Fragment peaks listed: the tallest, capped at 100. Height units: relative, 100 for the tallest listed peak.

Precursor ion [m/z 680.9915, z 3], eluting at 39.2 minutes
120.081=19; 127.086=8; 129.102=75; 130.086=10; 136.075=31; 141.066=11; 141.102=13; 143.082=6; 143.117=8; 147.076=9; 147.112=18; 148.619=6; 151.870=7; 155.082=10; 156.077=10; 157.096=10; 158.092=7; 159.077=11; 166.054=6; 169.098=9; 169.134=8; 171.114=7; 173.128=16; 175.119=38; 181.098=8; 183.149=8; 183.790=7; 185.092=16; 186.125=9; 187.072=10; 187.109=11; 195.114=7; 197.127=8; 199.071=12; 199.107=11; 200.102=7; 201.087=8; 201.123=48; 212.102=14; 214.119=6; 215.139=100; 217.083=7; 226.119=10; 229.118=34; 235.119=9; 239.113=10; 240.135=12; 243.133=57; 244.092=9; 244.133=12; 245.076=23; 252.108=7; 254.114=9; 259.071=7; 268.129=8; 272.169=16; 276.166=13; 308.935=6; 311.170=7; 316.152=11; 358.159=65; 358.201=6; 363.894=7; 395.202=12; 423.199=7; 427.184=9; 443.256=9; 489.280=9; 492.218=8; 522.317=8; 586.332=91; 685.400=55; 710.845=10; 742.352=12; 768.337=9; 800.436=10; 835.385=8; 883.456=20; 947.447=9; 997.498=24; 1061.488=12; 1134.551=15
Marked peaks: y1 +R (175.119), y2 +T (276.166), y4 +NV (489.280), y5 +P (586.332), y6 +V (685.400), y7 +D (800.436), y8 +M[Oxidation] (947.447), y9 +N (1061.488), b2 +LE (243.133), b3 +D (358.159), b7 (742.352), y1-NH3 (158.092), y8-CH4SO (883.456), y9-CH4SO (997.498), b14-NH3^2 (768.337), a2 (215.139), int. VPN (311.170), int. DLS (316.152), int. PSTH (423.199)
Leading candidate: LEDLSPSTHNM[Oxidation]DVPNVTR, probability 0.99
Explained intensity: 42% | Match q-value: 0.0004

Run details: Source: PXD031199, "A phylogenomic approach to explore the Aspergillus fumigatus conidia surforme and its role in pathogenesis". The enzyme used for digestion was trypsin. Instrument = Q Exactive HF.